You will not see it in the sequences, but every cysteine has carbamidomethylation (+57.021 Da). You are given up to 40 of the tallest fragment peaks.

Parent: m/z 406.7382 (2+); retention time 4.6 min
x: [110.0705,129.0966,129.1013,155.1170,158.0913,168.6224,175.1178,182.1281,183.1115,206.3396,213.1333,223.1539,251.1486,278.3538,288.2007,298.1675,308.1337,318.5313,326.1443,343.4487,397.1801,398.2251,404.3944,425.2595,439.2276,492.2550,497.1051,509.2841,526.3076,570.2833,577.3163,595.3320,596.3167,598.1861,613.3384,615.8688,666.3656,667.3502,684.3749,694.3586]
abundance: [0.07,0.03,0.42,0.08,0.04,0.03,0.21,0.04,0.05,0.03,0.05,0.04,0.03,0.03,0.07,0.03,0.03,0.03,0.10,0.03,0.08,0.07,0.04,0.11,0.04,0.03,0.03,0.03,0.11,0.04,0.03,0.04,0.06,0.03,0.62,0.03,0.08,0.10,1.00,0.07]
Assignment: KASTHLR
ID confidence: 99%
Mods: none | Precursor error: -5.6 ppm | Matched intensity: 75% | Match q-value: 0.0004 | Neutral mass: 811.462 Da
Peak annotations:
H immonium 110.0705
y1-17 158.0913
y1 175.1178
b2-18 182.1281
b2-17 183.1115
HL-28 internal 223.1539
HL internal 251.1486
y2 288.2007
y5-18^2 298.1675
STH-18 internal 308.1337
STH internal 326.1443
ASTH internal 397.1801
parent-17^2 398.2251
y3 425.2595
STHL internal 439.2276
y4-17 509.2841
y4 526.3076
y5-18 595.3320
y5-17 596.3167
y5 613.3384
y6-18 666.3656
y6-17 667.3502
y6 684.3749

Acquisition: enzyme=trypsin. MS/MS on Orbitrap Fusion Lumos, fragmentation by HCD.